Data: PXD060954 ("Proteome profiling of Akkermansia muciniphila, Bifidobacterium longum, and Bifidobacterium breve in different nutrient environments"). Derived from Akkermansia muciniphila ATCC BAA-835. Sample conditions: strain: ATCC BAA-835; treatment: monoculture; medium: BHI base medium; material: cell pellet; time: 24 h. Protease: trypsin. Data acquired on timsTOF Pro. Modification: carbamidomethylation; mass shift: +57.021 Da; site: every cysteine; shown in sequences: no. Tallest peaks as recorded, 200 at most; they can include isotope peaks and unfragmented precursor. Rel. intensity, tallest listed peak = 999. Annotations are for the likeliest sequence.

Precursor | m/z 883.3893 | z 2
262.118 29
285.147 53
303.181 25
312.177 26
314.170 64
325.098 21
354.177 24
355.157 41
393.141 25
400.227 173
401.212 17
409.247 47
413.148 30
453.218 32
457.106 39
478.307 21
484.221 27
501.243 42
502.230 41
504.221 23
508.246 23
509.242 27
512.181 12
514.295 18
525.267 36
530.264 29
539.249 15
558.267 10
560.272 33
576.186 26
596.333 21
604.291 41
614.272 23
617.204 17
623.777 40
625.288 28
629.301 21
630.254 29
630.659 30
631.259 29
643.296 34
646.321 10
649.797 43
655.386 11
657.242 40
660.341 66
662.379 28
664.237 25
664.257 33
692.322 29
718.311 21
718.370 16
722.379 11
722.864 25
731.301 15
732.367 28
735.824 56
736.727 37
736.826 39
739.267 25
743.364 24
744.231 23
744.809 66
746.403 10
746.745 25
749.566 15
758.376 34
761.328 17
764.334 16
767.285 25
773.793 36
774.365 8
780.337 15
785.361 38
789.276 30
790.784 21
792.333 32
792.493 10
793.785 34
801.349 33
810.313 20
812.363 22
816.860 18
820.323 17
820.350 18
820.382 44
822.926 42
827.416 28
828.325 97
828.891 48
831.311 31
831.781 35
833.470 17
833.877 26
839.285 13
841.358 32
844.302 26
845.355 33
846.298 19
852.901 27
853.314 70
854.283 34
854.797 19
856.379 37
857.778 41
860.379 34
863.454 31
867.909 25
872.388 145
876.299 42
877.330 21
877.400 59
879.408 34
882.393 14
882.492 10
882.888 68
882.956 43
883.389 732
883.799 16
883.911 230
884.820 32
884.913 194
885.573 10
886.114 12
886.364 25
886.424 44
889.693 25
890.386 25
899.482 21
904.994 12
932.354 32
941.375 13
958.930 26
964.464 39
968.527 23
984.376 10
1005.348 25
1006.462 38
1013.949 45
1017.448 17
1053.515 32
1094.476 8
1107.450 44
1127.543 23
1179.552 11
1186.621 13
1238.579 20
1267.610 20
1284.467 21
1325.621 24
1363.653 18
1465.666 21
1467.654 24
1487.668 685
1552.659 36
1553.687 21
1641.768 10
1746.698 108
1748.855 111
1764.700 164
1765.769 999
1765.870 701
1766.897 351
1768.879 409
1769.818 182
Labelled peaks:
- y3, 303.181
- y4, 400.227
- b4, 504.221
- b5-H2O, 614.272
- y6, 660.341
- y13-NH3²⁺, 735.824
- b6, 761.328
- y7, 820.382
- y8-NH3, 860.379
- y8, 877.400
- p²⁺, 883.389
- y13, 1487.668
- p, 1765.769
Best hit: MFPQQEQGCPYPGAR, probability 40% or another sequence or form, probability 60%